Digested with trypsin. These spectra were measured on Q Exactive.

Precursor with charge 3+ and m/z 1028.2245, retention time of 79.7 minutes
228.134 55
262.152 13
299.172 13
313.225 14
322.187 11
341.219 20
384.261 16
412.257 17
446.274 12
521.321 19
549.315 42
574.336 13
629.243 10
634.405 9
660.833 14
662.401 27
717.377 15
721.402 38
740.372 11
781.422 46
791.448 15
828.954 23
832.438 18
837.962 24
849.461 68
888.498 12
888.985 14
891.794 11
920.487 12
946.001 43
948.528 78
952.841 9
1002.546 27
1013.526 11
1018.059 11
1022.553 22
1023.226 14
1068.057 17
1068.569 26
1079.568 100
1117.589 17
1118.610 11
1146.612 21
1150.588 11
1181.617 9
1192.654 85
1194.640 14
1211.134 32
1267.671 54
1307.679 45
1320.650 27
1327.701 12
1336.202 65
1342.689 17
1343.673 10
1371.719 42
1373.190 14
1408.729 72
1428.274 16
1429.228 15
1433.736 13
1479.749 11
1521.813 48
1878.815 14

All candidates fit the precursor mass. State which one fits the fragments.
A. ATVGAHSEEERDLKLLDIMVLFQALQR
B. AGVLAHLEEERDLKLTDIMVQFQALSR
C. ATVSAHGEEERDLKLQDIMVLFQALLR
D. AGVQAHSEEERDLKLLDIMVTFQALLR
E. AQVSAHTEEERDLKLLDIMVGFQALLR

Select B (AGVLAHLEEERDLKLTDIMVQFQALSR). Series b and y, matched ions: 0 for A, 36 for B, 0 for C, 3 for D and 3 for E.

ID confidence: fairly high
Identified fragments: 228.134: b3, 262.152: y2, 313.225: a4, 322.187: int. LAH, 341.219: b4, 384.261: a5, 412.257: b5, 446.274: y4, 521.321: a6, 549.315: b6, 574.336: y5, 634.405: a7, 660.833: b12++, 662.401: b7, 717.377: b13++, 721.402: y6, 781.422: b14++, 791.448: b8, 828.954: b15-H2O++, 832.438: y7-NH3, 837.962: b15++, 849.461: y7, 888.498: b16++, 920.487: b9, 946.001: b17++, 948.528: y8, 1002.546: b18++, 1022.553: p-NH3+++, 1068.057: b19++, 1079.568: y9, 1117.589: b20++, 1146.612: y19++, 1181.617: b21++, 1192.654: y10, 1211.134: y20++, 1267.671: y21++, 1307.679: y11, 1320.650: b12, 1327.701: y22-NH3++, 1336.202: y22++, 1371.719: y23++, 1408.729: y12, 1428.274: y24++, 1433.736: b13, 1521.813: y13